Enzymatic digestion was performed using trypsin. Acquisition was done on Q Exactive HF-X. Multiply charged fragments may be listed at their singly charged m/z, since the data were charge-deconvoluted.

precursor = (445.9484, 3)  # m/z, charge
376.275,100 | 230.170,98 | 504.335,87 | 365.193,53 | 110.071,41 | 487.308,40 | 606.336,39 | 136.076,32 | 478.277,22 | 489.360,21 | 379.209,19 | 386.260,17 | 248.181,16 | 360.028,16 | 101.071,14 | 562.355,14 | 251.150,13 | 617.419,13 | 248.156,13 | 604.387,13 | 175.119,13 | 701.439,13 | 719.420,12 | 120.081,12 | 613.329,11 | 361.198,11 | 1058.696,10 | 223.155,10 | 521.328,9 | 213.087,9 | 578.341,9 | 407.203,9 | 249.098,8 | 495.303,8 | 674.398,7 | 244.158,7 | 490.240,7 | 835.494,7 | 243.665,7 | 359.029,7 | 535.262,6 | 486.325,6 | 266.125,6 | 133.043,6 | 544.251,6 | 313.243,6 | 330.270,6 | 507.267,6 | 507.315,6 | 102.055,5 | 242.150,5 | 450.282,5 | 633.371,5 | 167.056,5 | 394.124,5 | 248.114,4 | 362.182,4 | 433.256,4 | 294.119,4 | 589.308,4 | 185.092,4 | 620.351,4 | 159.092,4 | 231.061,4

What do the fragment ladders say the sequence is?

Precursor at m/z 445.9484 and 3+, hence neutral mass 1334.823 Da.

y series, C-terminal end first, starting from the mass of water plus a proton (19.018):
y1 376.275: +357.257 = K(+229.16)
y2 504.335: +128.060 = Q
y3 617.419: +113.084 = L/I
From the last y ion up to MH+: 718.41 = unidentified residues

b ions, from the N-terminus, starting at a proton (1.007):
b? 365.193: +364.186 = unidentified residues
b? 478.277: +113.084 = L/I
b? 606.336: +128.059 = Q
b? 719.420: +113.084 = L/I
Difference between MH+ less water and the last b ion: 598.40 = unidentified residues

Result: <364.186>LQLLQK[TMT6plex], incomplete where a mass is shown. L is written for L/I.

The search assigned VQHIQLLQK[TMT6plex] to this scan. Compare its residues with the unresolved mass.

The gap of 364.186 is VQH, calculated 364.186.
The peptide's calculated mass is 1334.824 Da.

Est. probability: 0.99
Explained peaks:
ion	m/z
immonium Q	101.071
immonium H	110.071
int(HI-CO)	223.155
tag ion	230.170
int(IQ)	242.150
y2-NH3++	244.158
int(HI)	251.150
int(QH)	266.125
b3	365.193
y1	376.275
int(QHI)	379.209
a4	450.282
b4	478.277
y6++	486.325
y2-NH3	487.308
y2	504.335
int(QHIQ)	507.267
a5	578.341
b5-NH3	589.308
b5	606.336
y3	617.419
b6	719.420